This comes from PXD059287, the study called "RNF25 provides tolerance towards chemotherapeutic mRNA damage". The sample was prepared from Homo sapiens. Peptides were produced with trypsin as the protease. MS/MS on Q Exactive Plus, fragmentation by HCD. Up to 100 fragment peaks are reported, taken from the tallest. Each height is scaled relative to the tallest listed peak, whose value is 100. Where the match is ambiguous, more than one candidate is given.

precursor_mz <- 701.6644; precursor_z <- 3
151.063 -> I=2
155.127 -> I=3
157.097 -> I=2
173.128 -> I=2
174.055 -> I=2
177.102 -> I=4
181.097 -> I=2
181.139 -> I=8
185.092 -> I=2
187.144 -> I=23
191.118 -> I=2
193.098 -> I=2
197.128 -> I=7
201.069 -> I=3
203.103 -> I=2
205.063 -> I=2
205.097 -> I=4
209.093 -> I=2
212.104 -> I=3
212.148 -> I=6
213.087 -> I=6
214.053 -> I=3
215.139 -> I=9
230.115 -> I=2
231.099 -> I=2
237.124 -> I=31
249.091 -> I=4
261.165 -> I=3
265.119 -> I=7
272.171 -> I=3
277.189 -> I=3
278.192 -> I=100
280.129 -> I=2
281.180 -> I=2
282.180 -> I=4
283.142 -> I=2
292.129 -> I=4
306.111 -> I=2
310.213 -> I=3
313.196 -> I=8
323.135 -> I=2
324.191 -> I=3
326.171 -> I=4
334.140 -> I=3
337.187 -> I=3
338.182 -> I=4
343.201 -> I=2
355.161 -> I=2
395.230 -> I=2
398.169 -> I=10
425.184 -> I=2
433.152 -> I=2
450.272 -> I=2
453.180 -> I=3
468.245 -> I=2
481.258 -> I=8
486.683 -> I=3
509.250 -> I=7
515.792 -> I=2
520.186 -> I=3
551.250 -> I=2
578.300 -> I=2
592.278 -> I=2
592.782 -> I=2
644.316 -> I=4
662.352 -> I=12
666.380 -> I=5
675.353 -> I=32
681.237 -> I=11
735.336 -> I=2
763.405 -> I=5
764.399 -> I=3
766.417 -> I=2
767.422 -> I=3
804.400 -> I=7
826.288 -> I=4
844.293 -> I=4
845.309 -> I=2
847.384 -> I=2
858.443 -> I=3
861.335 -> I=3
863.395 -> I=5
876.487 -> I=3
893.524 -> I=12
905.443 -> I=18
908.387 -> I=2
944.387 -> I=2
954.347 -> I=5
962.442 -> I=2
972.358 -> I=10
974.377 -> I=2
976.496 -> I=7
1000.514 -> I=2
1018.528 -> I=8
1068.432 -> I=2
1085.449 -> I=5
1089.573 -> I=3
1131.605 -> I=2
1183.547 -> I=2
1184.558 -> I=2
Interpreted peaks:
181.139  y1
278.192  y2
578.300  y5
675.353  y6
338.182  y6²⁺
804.400  y7
905.443  y8
1018.528  y9
1131.605  y10
249.091  b2
306.111  b3
453.180  b4
681.237  b5
844.293  b6
972.358  b7
1085.449  b8
261.165  y2-NH3
1000.514  y9-H2O
185.092  b2-CH4SO
826.288  b6-H2O
954.347  b7-H2O
425.184  a4
177.102  internal-GF-CO
187.144  internal-LT-CO
197.128  internal-LT-H2O
203.103  internal-TE-CO
205.063  internal-M[+15.9949]G
205.097  internal-GF
212.104  internal-PN
213.087  internal-DP
215.139  internal-LT
231.099  internal-TE
283.142  internal-PNA
292.129  internal-YQ
398.169  internal-PNAD
433.152  internal-GFC[+125.0477]
520.186  internal-C[+125.0477]YQ
Best hit: TM[+15.9949]GFC[+125.0477]YQILTEPNADPR[+6.0201]
Estimated probability: 90%
Other possibilities: none found
Organism: Homo sapiens